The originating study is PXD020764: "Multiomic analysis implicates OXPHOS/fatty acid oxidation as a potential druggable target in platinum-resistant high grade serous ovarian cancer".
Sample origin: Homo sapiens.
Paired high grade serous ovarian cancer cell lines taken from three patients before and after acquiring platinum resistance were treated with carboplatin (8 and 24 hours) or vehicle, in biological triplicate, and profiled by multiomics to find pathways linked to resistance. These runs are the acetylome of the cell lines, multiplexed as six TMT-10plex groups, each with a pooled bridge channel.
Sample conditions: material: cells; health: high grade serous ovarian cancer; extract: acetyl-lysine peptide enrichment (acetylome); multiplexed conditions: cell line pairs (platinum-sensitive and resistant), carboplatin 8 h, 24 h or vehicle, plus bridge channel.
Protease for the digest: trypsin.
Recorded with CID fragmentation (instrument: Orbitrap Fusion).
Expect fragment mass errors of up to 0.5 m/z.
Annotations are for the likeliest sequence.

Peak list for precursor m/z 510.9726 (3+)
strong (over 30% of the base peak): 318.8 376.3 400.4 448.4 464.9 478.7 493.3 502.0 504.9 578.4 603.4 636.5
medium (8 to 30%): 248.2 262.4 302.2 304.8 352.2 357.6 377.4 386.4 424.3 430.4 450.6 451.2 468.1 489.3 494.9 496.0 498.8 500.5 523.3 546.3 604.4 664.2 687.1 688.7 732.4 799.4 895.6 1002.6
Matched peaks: 262.4 is b3^2; 302.2 is y3^2; 318.8 is b4^2; 376.3 is y1; 377.4 is y1 iso1; 400.4 is b5^2; 424.3 is b2; 448.4 is y5^2; 464.9 is b6^2; 493.3 is b7^2; 504.9 is y6^2; 523.3 is b3; 546.3 is y2; 578.4 is b8^2; 603.4 is y3; 604.4 is y3 iso1; 636.5 is b4; 732.4 is y4; 799.4 is b5; 895.6 is y5
Best match: (tmt)-GHVIYEGK(ac)K(tmt) (99%)
Modifications: a TMT 6/10/11-plex tag on the N-terminus, acetylation on K8 and a TMT 6/10/11-plex tag on K9 | Chemical formula: C65[13C]8H117N15[15N]2O18 | Mass error: -0.8 ppm | Backbone bonds with an ion: 7 of 8 | Protein match: Nuclear receptor corepressor 2 (NCOR2, Q9Y618) | Protein positions: 1266-1274 | Species: Homo sapiens | Neutral mass: 1529.896 Da